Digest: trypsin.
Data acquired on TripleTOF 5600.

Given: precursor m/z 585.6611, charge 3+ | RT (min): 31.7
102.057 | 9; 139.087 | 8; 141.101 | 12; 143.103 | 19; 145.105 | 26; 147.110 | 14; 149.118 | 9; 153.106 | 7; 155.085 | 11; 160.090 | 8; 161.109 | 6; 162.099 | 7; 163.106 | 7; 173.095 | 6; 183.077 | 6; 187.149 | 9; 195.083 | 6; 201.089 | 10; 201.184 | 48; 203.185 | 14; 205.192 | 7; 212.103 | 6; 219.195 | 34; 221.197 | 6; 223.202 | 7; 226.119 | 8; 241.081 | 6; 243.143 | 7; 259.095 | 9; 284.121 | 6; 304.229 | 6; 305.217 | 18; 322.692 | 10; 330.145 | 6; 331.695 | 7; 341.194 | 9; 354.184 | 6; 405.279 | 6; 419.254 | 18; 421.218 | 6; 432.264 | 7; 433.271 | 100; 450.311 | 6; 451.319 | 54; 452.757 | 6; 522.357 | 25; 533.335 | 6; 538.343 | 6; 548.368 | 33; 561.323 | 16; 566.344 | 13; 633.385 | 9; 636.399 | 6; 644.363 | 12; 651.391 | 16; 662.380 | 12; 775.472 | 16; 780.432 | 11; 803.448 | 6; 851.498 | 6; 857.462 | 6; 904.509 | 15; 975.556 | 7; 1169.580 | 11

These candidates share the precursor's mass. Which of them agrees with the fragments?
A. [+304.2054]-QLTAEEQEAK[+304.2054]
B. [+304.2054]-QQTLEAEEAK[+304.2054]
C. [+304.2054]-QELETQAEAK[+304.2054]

B ([+304.2054]-QQTLEAEEAK[+304.2054]).

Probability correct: 99%
Peaks accounted for: 433.271 b1, 451.319 y1, 522.357 y2, 775.472 b4, 561.323 b2, 651.391 y3, 904.509 b5, 644.363 b3-18, 662.380 b3, 780.432 y4, 633.385 y3-18, 975.556 b6, 533.335 a2, 405.279 a1